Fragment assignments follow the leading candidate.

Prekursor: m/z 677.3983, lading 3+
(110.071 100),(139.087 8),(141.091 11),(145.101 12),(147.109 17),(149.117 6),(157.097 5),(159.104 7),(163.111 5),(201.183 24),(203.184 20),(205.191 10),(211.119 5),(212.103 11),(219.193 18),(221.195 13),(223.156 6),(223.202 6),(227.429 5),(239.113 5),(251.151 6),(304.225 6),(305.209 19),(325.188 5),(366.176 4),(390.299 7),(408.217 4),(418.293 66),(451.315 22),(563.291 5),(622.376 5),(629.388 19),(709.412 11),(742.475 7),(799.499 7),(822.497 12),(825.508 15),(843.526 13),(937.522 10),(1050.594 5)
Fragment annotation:
451.315: y1 +K(itraq8)
622.376: y3 +GN
709.412: y4 +S
822.497: y5 +L
937.522: y6 +N(deam)
1050.594: y7 +L
418.293: b1 +(itraq8)-L
629.388: b3 +PN
742.475: b4 +L
843.526: b5 +T
825.508: b5-18
390.299: a1
211.119: int. TH-28
212.103: int. PN
223.156: int. HL-28
239.113: int. TH
251.151: int. HL
325.188: int. PNL
366.176: int. HLN(deam)
563.291: int. PNLTH
110.071: Imm-H
305.209: tag ion
Ranking:
1. (itraq8)-LPNLTHLN(deam)LSGNK(itraq8) - 99%
Modifications: an iTRAQ 8-plex tag on the N-terminus, deamidation on N8 and an iTRAQ 8-plex tag on K13; Molecular formula: C76[13C]14H152N24[15N]2O26; Calculated monoisotopic mass: 2029.1781 Da; Measured neutral mass: 2029.173 Da

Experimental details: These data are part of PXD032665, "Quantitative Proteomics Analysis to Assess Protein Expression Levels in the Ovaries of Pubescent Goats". Taxon: Capra hircus. The sample: strain: Anhui white goat; material: ovary; itraq mix: prepubertal and pubertal ovaries. For digestion, trypsin was used. Spectrometer: Q Exactive HF.